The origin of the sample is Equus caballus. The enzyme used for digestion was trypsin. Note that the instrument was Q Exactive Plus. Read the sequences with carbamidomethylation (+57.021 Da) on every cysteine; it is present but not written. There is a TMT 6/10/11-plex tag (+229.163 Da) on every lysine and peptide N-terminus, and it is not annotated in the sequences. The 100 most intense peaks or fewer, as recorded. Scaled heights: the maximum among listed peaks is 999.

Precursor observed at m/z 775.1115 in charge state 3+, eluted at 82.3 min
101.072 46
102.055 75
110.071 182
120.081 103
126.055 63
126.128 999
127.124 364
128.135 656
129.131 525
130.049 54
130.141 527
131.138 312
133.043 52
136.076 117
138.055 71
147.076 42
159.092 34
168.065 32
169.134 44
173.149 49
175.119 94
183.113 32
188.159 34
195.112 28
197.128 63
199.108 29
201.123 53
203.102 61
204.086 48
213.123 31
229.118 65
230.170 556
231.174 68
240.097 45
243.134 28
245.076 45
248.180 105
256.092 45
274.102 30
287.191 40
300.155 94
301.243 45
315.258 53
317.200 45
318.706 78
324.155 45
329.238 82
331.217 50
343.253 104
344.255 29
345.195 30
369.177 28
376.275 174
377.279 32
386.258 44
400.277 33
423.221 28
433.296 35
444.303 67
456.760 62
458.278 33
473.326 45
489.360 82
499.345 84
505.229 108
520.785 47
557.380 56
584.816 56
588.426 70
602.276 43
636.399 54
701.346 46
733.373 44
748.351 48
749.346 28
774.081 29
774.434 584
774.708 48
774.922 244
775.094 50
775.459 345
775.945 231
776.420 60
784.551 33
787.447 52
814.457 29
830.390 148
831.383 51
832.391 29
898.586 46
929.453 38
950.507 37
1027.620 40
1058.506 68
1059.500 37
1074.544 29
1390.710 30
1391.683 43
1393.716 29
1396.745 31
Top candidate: GVIHFEQQQEGGPVVLK
Match confidence: 99%
Modifications: only the fixed ones; Formula: C100[13C]8H173N25[15N]2O29; Intensity explained: 53%; Backbone bonds with an ion: 13 of 16; Taxon: Equus caballus; Measured neutral mass: 2322.313 Da
Interpreted peaks:
376.275,y1 +K
489.360,y2 +L
588.426,y3 +V
784.551,y5 +PV
898.586,y7 +GG
1027.620,y8 +E
287.191,b1 +G
386.258,b2 +V
499.345,b3 +I
636.399,b4 +H
318.706,b4²⁺
456.760,b6²⁺ +FE
520.785,b7²⁺ +Q
584.816,b8²⁺ +Q
733.373,b11-NH3²⁺
101.072,Q immonium
102.055,E immonium
110.071,H immonium
120.081,F immonium
230.170,intact tag
126.128,tag reporter
127.124,tag reporter
128.135,tag reporter
129.131,tag reporter
130.141,tag reporter
131.138,tag reporter
231.174,intact tag 13C
377.279,y1 13C